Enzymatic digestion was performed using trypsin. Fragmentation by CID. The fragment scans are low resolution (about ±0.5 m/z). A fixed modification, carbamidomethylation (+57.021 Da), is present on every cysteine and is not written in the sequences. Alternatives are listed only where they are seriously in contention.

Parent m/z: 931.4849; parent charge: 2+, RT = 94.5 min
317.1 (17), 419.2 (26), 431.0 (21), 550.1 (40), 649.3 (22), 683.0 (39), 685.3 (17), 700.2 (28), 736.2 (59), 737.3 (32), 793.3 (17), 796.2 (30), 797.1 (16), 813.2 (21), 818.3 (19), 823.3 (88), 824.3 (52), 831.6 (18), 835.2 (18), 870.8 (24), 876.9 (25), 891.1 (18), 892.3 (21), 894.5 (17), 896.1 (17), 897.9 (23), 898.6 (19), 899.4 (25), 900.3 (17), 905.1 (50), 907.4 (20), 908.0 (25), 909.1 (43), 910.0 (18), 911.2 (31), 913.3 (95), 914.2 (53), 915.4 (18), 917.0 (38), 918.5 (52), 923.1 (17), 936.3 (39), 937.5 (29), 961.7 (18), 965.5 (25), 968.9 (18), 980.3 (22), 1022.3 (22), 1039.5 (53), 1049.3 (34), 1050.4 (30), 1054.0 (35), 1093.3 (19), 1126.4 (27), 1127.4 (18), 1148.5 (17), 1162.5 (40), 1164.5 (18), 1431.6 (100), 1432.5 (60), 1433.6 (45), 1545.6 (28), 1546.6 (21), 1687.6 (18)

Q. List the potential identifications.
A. NMANPTALLLSSVMMLR (secure)

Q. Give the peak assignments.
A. y13 at 1431.6, y7 at 823.3, y13 isotope at 1432.5, y6 at 736.2, b10 at 1039.5, y7 isotope at 824.3, y10 at 1162.5, y4 at 550.1, y8 at 936.3, y9 at 1049.3, y6 isotope at 737.3, b8-NH3 at 796.2, y8 isotope at 937.5, b7 at 700.2, y14 at 1545.6, b11 at 1126.4, y3 at 419.2, b10-NH3 at 1022.3, y5 at 649.3, b8 at 813.2, b4 at 431.0, y14 isotope at 1546.6, b16 at 1687.6, b11 isotope at 1127.4, b8-NH3 isotope at 797.1

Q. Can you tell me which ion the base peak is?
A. The annotation at m/z 1431.6 is y13, which stands for the last 13 residues (PTALLLSSVMMLR), charge 1+.

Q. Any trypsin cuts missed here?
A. Zero.